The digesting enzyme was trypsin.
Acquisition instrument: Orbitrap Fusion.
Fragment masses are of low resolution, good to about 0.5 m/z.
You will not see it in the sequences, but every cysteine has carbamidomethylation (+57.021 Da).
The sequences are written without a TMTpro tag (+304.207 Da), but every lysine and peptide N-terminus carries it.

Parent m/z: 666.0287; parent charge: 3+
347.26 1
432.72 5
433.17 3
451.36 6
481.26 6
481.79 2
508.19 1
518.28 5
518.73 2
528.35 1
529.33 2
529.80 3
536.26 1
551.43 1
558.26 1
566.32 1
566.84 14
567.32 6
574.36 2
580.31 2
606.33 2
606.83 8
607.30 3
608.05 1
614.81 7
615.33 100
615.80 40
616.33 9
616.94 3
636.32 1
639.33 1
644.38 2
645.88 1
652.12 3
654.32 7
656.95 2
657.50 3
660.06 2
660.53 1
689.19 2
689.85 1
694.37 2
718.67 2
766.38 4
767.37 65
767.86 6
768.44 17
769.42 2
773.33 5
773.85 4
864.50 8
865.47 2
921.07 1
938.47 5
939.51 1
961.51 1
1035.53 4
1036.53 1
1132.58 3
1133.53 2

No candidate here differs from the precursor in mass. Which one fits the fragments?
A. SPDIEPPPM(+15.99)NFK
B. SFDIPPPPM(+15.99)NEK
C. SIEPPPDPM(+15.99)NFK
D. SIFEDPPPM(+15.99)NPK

SFDIPPPPM(+15.99)NEK, choice B.

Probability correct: 0.99
Peaks accounted for:
451.36 → y1
481.26 → b6++
518.28 → y6++
529.80 → b7++
566.84 → y7++
580.31 → y2
615.33 → y8++
654.32 → b3
767.37 → b4
773.33 → b11++
864.50 → b5
865.47 → b5 iso1
938.47 → y5
939.51 → y5 iso1
1035.53 → y6
1036.53 → y6 iso1
1132.58 → y7
1133.53 → y7 iso1